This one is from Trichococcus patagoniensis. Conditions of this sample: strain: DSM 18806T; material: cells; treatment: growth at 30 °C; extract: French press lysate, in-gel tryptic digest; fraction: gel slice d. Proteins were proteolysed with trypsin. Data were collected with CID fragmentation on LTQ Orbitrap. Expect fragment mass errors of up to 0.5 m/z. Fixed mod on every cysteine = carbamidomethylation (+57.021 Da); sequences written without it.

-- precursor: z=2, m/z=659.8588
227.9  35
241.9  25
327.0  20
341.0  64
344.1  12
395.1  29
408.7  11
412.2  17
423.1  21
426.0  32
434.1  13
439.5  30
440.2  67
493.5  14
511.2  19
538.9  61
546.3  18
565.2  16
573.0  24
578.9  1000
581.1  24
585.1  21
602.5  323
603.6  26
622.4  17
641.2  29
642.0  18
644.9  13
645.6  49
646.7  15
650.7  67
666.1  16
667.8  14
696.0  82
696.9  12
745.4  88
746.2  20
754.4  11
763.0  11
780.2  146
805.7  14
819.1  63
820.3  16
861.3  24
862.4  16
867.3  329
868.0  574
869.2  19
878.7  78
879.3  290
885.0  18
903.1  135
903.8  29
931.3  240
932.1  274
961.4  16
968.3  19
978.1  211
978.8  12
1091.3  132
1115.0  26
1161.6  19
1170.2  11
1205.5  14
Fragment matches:
  780.2 y7
  879.3 y8
  978.1 y9
  1091.3 y10
  227.9 b2
  341.0 b3
  861.3 y8-H2O
  423.1 b4-NH3
  867.3 b8-H2O
  650.7 p-H2O++
  862.4 y8-H2O M+1
Rank 1: INLVVNTMTEGK (0.99)
PTMs: none
Elemental formula: C56H99N15O19S
Monoisotopic mass: 1317.6962 Da
Precursor error: +5.2 ppm
Explained intensity: 26%
Bond coverage: 4 of 11
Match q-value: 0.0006
Protein match: carbamoyl-phosphate synthase (glutamine-hydrolyzing) (C8U37_1349, A0A2T5I7R2)
Observed mass: 1317.703 Da
Order not fixed by the main ion series: I1-N2, N6-K12